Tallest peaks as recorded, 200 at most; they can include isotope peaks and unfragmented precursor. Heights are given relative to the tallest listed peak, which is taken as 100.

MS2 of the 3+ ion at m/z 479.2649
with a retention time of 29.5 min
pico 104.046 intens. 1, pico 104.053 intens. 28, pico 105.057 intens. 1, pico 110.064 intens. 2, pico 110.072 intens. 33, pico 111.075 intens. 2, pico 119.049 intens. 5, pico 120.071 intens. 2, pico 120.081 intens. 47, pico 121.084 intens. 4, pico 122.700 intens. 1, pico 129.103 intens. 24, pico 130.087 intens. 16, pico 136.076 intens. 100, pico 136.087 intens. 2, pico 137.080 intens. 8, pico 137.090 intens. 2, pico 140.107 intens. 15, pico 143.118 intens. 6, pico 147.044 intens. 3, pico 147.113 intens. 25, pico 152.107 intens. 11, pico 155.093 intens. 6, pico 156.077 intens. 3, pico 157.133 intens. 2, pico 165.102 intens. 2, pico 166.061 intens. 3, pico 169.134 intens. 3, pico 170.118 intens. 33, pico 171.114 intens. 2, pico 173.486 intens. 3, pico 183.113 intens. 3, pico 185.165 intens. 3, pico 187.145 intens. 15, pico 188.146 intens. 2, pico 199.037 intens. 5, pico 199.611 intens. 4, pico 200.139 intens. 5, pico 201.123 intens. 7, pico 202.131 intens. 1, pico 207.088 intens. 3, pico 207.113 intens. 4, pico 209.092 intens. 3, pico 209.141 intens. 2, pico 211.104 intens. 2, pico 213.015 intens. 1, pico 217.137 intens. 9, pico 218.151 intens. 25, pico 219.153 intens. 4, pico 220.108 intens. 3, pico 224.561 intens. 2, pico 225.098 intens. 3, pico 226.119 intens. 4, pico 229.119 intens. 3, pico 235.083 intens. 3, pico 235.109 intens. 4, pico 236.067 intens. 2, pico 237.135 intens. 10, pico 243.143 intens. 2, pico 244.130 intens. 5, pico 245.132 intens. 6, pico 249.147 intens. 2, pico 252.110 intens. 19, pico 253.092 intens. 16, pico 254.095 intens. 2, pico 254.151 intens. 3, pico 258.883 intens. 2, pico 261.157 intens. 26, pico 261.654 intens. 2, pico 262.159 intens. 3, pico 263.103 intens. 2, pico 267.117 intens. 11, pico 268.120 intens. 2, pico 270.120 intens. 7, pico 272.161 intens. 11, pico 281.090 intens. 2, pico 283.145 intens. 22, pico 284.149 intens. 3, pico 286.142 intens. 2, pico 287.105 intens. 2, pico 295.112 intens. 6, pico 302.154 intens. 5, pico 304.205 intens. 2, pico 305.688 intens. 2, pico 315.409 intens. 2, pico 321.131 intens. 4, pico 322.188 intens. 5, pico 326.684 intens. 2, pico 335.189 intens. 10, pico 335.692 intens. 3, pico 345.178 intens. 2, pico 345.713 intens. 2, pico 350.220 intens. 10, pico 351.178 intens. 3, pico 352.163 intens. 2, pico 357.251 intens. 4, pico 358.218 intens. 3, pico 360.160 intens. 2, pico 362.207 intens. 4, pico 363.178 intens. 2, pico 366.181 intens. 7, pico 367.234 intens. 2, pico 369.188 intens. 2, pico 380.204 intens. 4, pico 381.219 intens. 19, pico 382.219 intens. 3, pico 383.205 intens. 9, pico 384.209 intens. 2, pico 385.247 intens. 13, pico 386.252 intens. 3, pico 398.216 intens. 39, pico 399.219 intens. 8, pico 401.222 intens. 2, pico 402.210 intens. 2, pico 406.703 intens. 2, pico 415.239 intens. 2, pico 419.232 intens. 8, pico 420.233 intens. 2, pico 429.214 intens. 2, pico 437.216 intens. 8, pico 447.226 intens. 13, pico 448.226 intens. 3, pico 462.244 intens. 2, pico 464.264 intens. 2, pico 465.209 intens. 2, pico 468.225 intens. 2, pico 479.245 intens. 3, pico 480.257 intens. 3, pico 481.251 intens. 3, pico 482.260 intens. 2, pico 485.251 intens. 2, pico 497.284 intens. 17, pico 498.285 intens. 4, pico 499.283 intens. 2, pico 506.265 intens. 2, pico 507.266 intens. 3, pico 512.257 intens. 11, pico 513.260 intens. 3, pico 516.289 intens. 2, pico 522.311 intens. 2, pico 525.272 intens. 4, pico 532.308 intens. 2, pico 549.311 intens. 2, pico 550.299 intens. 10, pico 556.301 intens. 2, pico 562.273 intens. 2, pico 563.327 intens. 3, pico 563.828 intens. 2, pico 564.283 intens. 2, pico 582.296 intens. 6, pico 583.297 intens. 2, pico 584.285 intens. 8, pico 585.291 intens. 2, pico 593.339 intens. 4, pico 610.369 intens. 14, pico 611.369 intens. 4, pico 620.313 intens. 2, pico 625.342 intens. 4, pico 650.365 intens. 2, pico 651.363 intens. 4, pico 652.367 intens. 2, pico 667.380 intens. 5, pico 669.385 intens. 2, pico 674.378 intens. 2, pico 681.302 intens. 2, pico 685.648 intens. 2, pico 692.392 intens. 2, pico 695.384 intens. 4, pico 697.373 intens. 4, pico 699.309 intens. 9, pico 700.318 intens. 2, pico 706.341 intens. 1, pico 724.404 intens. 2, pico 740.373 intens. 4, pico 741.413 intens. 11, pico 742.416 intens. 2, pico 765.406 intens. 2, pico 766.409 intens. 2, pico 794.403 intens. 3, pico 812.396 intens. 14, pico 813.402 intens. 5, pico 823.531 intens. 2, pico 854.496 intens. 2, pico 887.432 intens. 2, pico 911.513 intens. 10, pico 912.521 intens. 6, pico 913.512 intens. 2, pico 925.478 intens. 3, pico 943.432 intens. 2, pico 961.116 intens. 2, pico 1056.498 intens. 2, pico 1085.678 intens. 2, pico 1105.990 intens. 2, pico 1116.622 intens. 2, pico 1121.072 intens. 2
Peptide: YFK[+86.0368]GLMLVHNK
Conf.: 90%
Competing matches: none in contention
Monoisotopic mass: 1434.7693 Da
Error: +2.5 ppm
Intensity explained: 54%
Bond coverage: 9 of 10
From protein: Glucosamine-6-phosphate deaminase 1 (Gnpda1, O88958)
Residues: 254-264
Precursor neutral mass: 1434.773 Da
Residues whose order the peaks leave open: Y1-F2
Ions assigned:
147.113,y1
261.157,y2
398.216,y3
199.611,y3(2+)
497.284,y4
249.147,y4(2+)
610.369,y5
305.688,y5(2+)
741.413,y6
854.496,y7
911.513,y8
563.327,y9(2+)
525.272,b3
582.296,b4
695.384,b5
129.103,y1-H2O
130.087,y1-NH3
243.143,y2-H2O
244.130,y2-NH3
380.204,y3-H2O
593.339,y5-NH3
507.266,b3-H2O
564.283,b4-H2O
283.145,a2
667.380,a5
143.118,int GL-CO
171.114,int GL
209.141,int VH-CO
217.137,int LM-CO
237.135,int VH
245.132,int LM
252.110,int HN
272.161,int K[+86.0368]G
302.154,int GLM
350.220,int LVH
351.178,int VHN
358.218,int LML
362.207,int FK[+86.0368]
385.247,int K[+86.0368]GL
415.239,int GLML
419.232,int FK[+86.0368]G
464.264,int LVHN
516.289,int K[+86.0368]GLM
104.053,imm M
110.072,imm H
120.081,imm F
136.076,imm Y
105.057,imm M+i
111.075,imm H+i
121.084,imm F+i
137.080,imm Y+i
262.159,y2+i
284.149,a2+i
386.252,int K[+86.0368]GL+i
399.219,y3+i
420.233,int FK[+86.0368]G+i
498.285,y4+i
499.283,y4+2i
563.828,y9(2+)+i
583.297,b4+i
611.369,y5+i
742.416,y6+i
912.521,y8+i

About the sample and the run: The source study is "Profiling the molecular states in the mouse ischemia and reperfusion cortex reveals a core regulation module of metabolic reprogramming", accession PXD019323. The sample comes from Mus musculus. Protease for the digest: trypsin. These are HCD spectra acquired on Q Exactive Plus.